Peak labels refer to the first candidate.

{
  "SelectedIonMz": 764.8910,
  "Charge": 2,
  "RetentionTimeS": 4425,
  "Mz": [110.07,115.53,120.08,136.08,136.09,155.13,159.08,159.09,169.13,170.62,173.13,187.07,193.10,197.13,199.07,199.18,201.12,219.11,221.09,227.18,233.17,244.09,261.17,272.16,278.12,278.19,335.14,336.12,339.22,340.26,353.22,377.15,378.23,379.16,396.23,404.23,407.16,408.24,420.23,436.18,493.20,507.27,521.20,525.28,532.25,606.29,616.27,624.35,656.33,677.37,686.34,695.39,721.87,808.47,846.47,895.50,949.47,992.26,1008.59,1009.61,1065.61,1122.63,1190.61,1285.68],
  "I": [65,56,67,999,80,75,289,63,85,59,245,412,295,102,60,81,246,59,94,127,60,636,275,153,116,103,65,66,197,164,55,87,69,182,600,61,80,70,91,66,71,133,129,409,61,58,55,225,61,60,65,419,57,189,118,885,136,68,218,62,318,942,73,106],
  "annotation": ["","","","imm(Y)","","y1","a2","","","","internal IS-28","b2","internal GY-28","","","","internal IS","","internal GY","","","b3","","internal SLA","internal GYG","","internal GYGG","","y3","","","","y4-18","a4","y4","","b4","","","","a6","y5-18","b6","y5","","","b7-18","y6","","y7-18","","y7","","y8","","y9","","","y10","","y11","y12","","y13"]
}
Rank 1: DAGYGGISLAVEGPSK(+8.01) - 99%
PTMs: a heavy SILAC label on K16 | Calculated monoisotopic mass: 1527.7660 Da | Error: +0.9 ppm | Intensity explained: 76% | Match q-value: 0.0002 | Species: Homo sapiens | Neutral mass: 1527.767 Da | Order not shown by the fragments: D1-A2, P14-S15

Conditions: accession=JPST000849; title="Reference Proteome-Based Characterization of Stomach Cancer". The sample material stems from Homo sapiens. Sample conditions: strain: SNU-1; material: cells; health: stomach cancer; fraction: fraction 7. Digestion enzyme: trypsin. Spectra were acquired by HCD fragmentation; the instrument was Q Exactive.